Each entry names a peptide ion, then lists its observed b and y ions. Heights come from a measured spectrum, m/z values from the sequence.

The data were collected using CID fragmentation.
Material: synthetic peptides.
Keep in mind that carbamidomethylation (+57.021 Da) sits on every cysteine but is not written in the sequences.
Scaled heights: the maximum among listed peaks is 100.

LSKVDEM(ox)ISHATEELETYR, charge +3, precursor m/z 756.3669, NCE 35
329.218 = 8 <b3>
336.682 = 1 <b6^2>
338.182 = 3 <y2>
341.182 = 3 <y5^2>
405.703 = 4 <y6^2>
410.199 = 11 <b7^2>
428.287 = 19 <b4>
439.230 = 19 <y3>
470.225 = 2 <y7^2>
510.258 = 2 <b9^2>
520.748 = 2 <y8^2>
543.314 = 17 <b5>
556.267 = 5 <y9^2>
568.273 = 25 <y4>
578.787 = 13 <b10^2>
614.306 = 17 <b11^2>
624.796 = 27 <y10^2>
664.829 = 18 <b12^2>
668.312 = 15 <y11^2>
672.356 = 5 <b6>
681.357 = 59 <y5>
724.854 = 20 <y12^2>
729.351 = 42 <b13^2>
793.872 = 17 <b14^2>
798.372 = 11 <y13^2>
810.399 = 19 <y6>
819.392 = 7 <b7>
850.414 = 21 <b15^2>
862.893 = 28 <y14^2>
914.935 = 15 <b16^2>
920.407 = 90 <y15^2>
932.476 = 11 <b8>
939.442 = 26 <y7>
965.459 = 5 <b17^2>
969.941 = 100 <y16^2>
1019.508 = 11 <b9>
1033.989 = 27 <y17^2>
1040.490 = 41 <y8>
1077.505 = 7 <y18^2>
1111.527 = 24 <y9>
1156.567 = 3 <b10>
1248.585 = 9 <y10>
1335.618 = 4 <y11>

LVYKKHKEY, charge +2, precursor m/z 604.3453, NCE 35
182.081 = 9 <y1>
311.124 = 1 <y2>
352.690 = 3 <y5^2>
376.223 = 10 <b3>
416.737 = 11 <y6^2>
439.219 = 24 <y3>
449.287 = 49 <b7^2>
498.269 = 100 <y7^2>
513.808 = 73 <b8^2>
547.803 = 30 <y8^2>
576.278 = 97 <y4>
632.413 = 29 <b5>
704.373 = 46 <y5>
832.468 = 30 <y6>
897.567 = 16 <b7>
995.531 = 34 <y7>
1026.609 = 1 <b8>

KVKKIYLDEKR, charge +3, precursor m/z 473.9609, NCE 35
175.119 = 17 <y1>
303.214 = 39 <y2>
380.758 = 11 <b6^2>
412.219 = 56 <y6^2>
432.257 = 22 <y3>
437.300 = 22 <b7^2>
494.813 = 17 <b8^2>
532.809 = 22 <y8^2>
547.283 = 28 <y4>
559.334 = 28 <b9^2>
597.445 = 72 <b5>
623.382 = 28 <b10^2>
646.390 = 100 <y10^2>
660.367 = 28 <y5>
823.431 = 11 <y6>

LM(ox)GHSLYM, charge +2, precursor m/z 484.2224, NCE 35
150.058 = 22 <y1>
261.127 = 7 <b2>
313.122 = 56 <y2>
318.148 = 1 <b3>
328.165 = 4 <b6^2>
354.163 = 7 <y6^2>
409.697 = 55 <b7^2>
426.206 = 2 <y3>
427.680 = 7 <y7^2>
455.207 = 8 <b4>
513.238 = 2 <y4>
542.239 = 5 <b5>
655.323 = 70 <b6>
707.318 = 16 <y6>
818.387 = 100 <b7>
854.354 = 4 <y7>

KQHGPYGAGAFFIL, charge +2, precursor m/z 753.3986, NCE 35
394.220 = 1 <b3>
557.775 = 4 <b11^2>
631.309 = 46 <b12^2>
687.851 = 100 <b13^2>
689.351 = 3 <y13^2>
711.357 = 3 <b6>
839.416 = 4 <b8>
896.437 = 1 <b9>
967.474 = 4 <b10>
1055.556 = 1 <y10>
1112.578 = 3 <y11>
1114.543 = 6 <b11>
1249.636 = 3 <y12>
1261.611 = 3 <b12>

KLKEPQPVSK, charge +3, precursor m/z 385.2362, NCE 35
147.113 = 3 <y1>
215.637 = 16 <y4^2>
234.145 = 10 <y2>
242.186 = 6 <b2>
298.692 = 10 <b5^2>
328.192 = 32 <y6^2>
362.721 = 19 <b6^2>
430.266 = 81 <y4>
456.761 = 19 <y8^2>
460.782 = 6 <b8^2>
504.298 = 23 <b9^2>
513.303 = 100 <y9^2>
655.377 = 10 <y6>
784.420 = 6 <y7>

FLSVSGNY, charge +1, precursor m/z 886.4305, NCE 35
261.160 = 2 <b2>
296.124 = 5 <y2>
348.192 = 6 <b3>
353.146 = 7 <y3>
440.178 = 46 <y4>
447.260 = 10 <b4>
534.292 = 15 <b5>
539.246 = 36 <y5>
591.314 = 53 <b6>
626.278 = 97 <y6>
705.357 = 100 <b7>
739.362 = 7 <y7>

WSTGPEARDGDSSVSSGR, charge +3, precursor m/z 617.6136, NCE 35
274.119 = 7 <b2>
319.172 = 2 <y3>
340.172 = 2 <y7^2>
375.166 = 2 <b3>
406.204 = 16 <y4>
432.188 = 2 <b4>
443.214 = 2 <b8^2>
500.728 = 1 <b9^2>
505.273 = 8 <y5>
561.760 = 6 <y11^2>
586.752 = 6 <b11^2>
592.305 = 9 <y6>
597.279 = 18 <y12^2>
630.268 = 1 <b12^2>
661.800 = 3 <y13^2>
673.784 = 3 <b13^2>
679.337 = 7 <y7>
710.327 = 30 <y14^2>
723.318 = 3 <b14^2>
729.320 = 1 <b7>
738.837 = 41 <y15^2>
766.834 = 2 <b15^2>
789.361 = 100 <y16^2>
794.364 = 4 <y8>
832.877 = 28 <y17^2>
851.385 = 3 <y9>

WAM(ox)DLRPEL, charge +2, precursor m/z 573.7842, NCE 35
258.124 = 27 <b2>
261.145 = 2 <y2>
358.197 = 96 <y3>
371.708 = 1 <y6^2>
405.159 = 21 <b3>
443.716 = 4 <b7^2>
445.226 = 29 <y7^2>
480.745 = 4 <y8^2>
508.237 = 66 <b8^2>
514.298 = 92 <y4>
520.186 = 28 <b4>
627.382 = 53 <y5>
633.270 = 26 <b5>
742.409 = 60 <y6>
789.371 = 91 <b6>
889.445 = 100 <y7>
960.482 = 25 <y8>
1015.467 = 6 <b8>

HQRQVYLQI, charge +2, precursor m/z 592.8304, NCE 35
260.160 = 3 <y2>
266.125 = 1 <b2>
373.245 = 2 <y3>
406.712 = 7 <b6^2>
422.226 = 1 <b3>
463.254 = 12 <b7^2>
527.283 = 100 <b8^2>
536.308 = 11 <y4>
550.284 = 1 <b4>
649.353 = 9 <b5>
812.416 = 10 <b6>
919.536 = 6 <y7>
925.500 = 18 <b7>
1047.595 = 5 <y8>

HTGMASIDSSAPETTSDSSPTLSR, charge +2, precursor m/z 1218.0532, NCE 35
427.176 = 2 <b4>
498.213 = 5 <b5>
573.336 = 10 <y5>
585.245 = 2 <b6>
660.367 = 5 <y6>
698.329 = 5 <b7>
747.400 = 52 <y7>
787.344 = 3 <b16^2>
813.356 = 35 <b8>
844.857 = 1 <b17^2>
862.427 = 5 <y8>
900.388 = 5 <b9>
949.458 = 12 <y9>
969.450 = 8 <y19^2>
987.420 = 8 <b10>
1004.969 = 1 <y20^2>
1030.939 = 4 <b21^2>
1050.506 = 10 <y10>
1058.457 = 41 <b11>
1099.000 = 4 <y22^2>
1149.524 = 3 <y23^2>
1151.554 = 17 <y11>
1155.510 = 1 <b12>
1280.596 = 2 <y12>
1284.552 = 7 <b13>
1377.649 = 100 <y13>
1385.600 = 3 <b14>
1448.686 = 22 <y14>
1486.648 = 3 <b15>
1535.718 = 12 <y15>
1573.680 = 2 <b16>
1622.750 = 56 <y16>
1688.707 = 22 <b17>
1737.777 = 20 <y17>
1775.739 = 2 <b18>
1850.861 = 5 <y18>
1862.771 = 4 <b19>
1937.893 = 9 <y19>

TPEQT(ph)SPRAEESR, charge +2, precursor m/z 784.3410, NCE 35
262.151 = 59 <y2>
328.150 = 3 <b3>
374.191 = 1 <y6^2>
391.194 = 22 <y3>
422.717 = 8 <y7^2>
456.209 = 4 <b4>
466.233 = 36 <y8^2>
489.208 = 3 <b8^2>
520.236 = 9 <y4>
524.727 = 1 <b9^2>
556.740 = 5 <y9^2>
589.248 = 4 <b10^2>
591.273 = 26 <y5>
620.770 = 52 <y10^2>
637.223 = 66 <b5>
653.769 = 2 <b11^2>
685.291 = 88 <y11^2>
697.285 = 3 <b12^2>
724.255 = 15 <b6>
733.817 = 22 <y12^2>
821.308 = 3 <b7>
844.427 = 87 <y7>
931.459 = 100 <y8>
977.409 = 5 <b8>
1048.446 = 5 <b9>
1112.473 = 7 <y9>
1177.489 = 12 <b10>
1240.532 = 8 <y10>
1306.531 = 34 <b11>
1369.574 = 1 <y11>
1393.563 = 2 <b12>

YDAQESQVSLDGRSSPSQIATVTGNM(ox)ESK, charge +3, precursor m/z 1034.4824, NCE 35
341.147 = 2 <y6^2>
441.205 = 2 <y8^2>
478.193 = 1 <b4>
491.729 = 2 <y9^2>
510.223 = 3 <y4>
527.248 = 2 <y10^2>
583.790 = 3 <y11^2>
607.236 = 9 <b5>
624.266 = 7 <y5>
647.819 = 3 <y12^2>
681.287 = 22 <y6>
694.268 = 4 <b6>
739.861 = 18 <y14^2>
768.850 = 5 <b14^2>
782.335 = 55 <y7>
783.377 = 21 <y15^2>
812.366 = 8 <b15^2>
822.326 = 10 <b7>
826.893 = 6 <y16^2>
860.892 = 1 <b16^2>
881.403 = 16 <y8>
904.408 = 7 <b17^2>
904.944 = 8 <y17^2>
921.395 = 24 <b8>
933.455 = 47 <y18^2>
968.438 = 19 <b18^2>
982.451 = 35 <y9>
990.968 = 71 <y19^2>
1008.427 = 17 <b9>
1024.980 = 9 <b19^2>
1047.510 = 10 <y20^2>
1053.488 = 41 <y10>
1060.498 = 19 <b20^2>
1091.026 = 100 <y21^2>
1111.022 = 19 <b21^2>
1121.511 = 11 <b10>
1140.560 = 39 <y22^2>
1160.556 = 18 <b22^2>
1166.572 = 12 <y11>
1204.590 = 12 <y23^2>
1236.538 = 9 <b11>
1239.591 = 8 <b24^2>
1248.106 = 52 <y24^2>
1293.559 = 2 <b12>
1294.631 = 2 <y12>
1296.612 = 6 <b25^2>
1312.627 = 8 <y25^2>
1370.130 = 10 <b26^2>
1376.656 = 10 <y26^2>
1381.663 = 3 <y13>
1412.175 = 4 <y27^2>
1434.651 = 4 <b27^2>
1449.661 = 7 <b13>
1469.688 = 5 <y28^2>
1478.716 = 16 <y14>
1536.693 = 4 <b14>
1565.748 = 2 <y15>
1623.724 = 16 <b15>
1652.780 = 2 <y16>
1807.809 = 2 <b17>

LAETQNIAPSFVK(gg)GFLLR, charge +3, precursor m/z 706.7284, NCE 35
288.203 = 4 <y2>
314.171 = 5 <b3>
401.287 = 7 <y3>
415.219 = 4 <b4>
424.261 = 11 <y6^2>
473.795 = 12 <y7^2>
543.277 = 6 <b5>
547.329 = 10 <y8^2>
548.355 = 7 <y4>
590.846 = 4 <y9^2>
605.377 = 38 <y5>
639.372 = 100 <y10^2>
657.320 = 10 <b6>
674.890 = 88 <y11^2>
731.432 = 9 <y12^2>
757.404 = 2 <b13^2>
770.404 = 17 <b7>
785.915 = 1 <b14^2>
788.454 = 23 <y13^2>
841.441 = 18 <b8>
847.515 = 14 <y6>
852.483 = 10 <y14^2>
903.007 = 29 <y15^2>
915.991 = 1 <b16^2>
938.494 = 1 <b9>
946.583 = 6 <y7>
967.528 = 25 <y16^2>
972.533 = 1 <b17^2>
1003.047 = 17 <y17^2>
1025.526 = 1 <b10>
1093.652 = 2 <y8>
1172.595 = 3 <b11>
1180.684 = 1 <y9>
1271.663 = 2 <b12>
1277.736 = 11 <y10>
1348.774 = 4 <y11>